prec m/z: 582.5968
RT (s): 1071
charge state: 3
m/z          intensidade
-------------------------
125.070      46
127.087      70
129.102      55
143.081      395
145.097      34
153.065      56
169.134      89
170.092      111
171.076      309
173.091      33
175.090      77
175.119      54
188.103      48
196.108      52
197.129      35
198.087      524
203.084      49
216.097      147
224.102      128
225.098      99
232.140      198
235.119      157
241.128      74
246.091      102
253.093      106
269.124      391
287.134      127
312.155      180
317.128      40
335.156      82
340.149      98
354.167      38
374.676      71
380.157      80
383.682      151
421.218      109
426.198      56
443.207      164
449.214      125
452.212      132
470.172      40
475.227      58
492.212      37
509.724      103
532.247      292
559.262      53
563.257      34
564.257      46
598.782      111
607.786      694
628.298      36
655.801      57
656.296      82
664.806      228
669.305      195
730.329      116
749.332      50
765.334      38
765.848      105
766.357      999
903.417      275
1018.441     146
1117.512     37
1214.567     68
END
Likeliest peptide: (+57.02)-GTAMNPVDHPHGGGEGR
Confidence: more likely than not
Competing matches: n/a
Annotation: 145.097 internal-TA-CO, 169.134 internal-PV-CO, 173.091 internal-TA, 175.090 internal-AM-CO, 175.119 y1, 188.103 a2, 197.129 internal-PV, 198.087 b2-H2O, 203.084 internal-AM, 216.097 b2, 225.098 internal-DH-CO, 232.140 y2, 235.119 internal-HP, 246.091 internal-MN, 253.093 internal-DH, 269.124 b3-H2O, 287.134 b3, 312.155 internal-PVD, 317.128 internal-AMN, 335.156 y7^2, 374.676 y8-H2O^2, 383.682 y8^2, 426.198 internal-NPVD, 443.207 y9-H2O^2, 449.214 internal-PVDH, 452.212 y9^2, 475.227 y5, 509.724 y10^2, 532.247 y6, 559.262 y11^2, 598.782 y12-H2O^2, 607.786 y12^2, 656.296 y13-NH3^2, 669.305 y7, 730.329 y14^2, 749.332 y8-NH3, 765.848 y15^2, 766.357 y8, 903.417 y9, 1018.441 y10, 1117.512 y11, 1214.567 y12

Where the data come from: This one is from Escherichia coli. The protease used was trypsin. Acquisition details: instrument Q Exactive, fragmentation HCD.